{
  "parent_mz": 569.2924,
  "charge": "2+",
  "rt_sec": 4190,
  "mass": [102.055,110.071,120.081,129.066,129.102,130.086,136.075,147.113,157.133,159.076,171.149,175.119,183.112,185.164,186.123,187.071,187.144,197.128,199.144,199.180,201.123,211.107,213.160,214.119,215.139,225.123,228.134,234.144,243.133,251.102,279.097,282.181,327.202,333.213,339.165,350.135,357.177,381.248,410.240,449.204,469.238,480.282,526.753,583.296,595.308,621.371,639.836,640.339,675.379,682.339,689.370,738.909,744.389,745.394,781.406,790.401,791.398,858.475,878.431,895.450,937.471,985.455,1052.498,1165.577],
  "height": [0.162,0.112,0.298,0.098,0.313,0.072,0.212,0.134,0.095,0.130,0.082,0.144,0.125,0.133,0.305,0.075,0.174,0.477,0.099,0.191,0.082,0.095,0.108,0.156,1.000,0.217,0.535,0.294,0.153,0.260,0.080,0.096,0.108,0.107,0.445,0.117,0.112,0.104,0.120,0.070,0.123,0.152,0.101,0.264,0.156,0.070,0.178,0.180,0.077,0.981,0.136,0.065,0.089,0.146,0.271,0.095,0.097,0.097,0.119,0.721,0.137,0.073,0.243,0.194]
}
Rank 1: EINVSDFVSK
Estimated probability: 0.99
Molecular formula: C50H80N12O18 | Monoisotopic mass: 1136.5714 Da | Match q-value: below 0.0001 | Measured neutral mass: 1136.570 Da | Residues whose order the peaks leave open: E1-I2
Fragment matches: a1 = 102.06 | imm(F) = 120.08 | y1-H2O = 129.10 | y1-NH3 = 130.09 | y1 = 147.11 | int(NV-CO) = 186.12 | int(NV) = 214.12 | a2 = 215.14 | b2-H2O = 225.12 | y2 = 234.14 | b2 = 243.13 | y3 = 333.21 | b3-H2O = 339.17 | int(SDF) = 350.14 | b3 = 357.18 | int(VSDF) = 449.20 | y4 = 480.28 | y5 = 595.31 | y6 = 682.34 | y7 = 781.41 | y8-NH3 = 878.43 | y8 = 895.45
Another precursor seems to contribute: LNVVILDFDDEKKR/3 at m/z 568.65, with y1 = 175.12 | b2 = 228.13 | b3 = 327.20 | y5 = 675.38 | y6 = 790.40 | y7 = 937.47 | y8 = 1052.50 | y9 = 1165.58

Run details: Enzyme used for proteolysis: trypsin. Instrument: Orbitrap Exploris 480, HCD.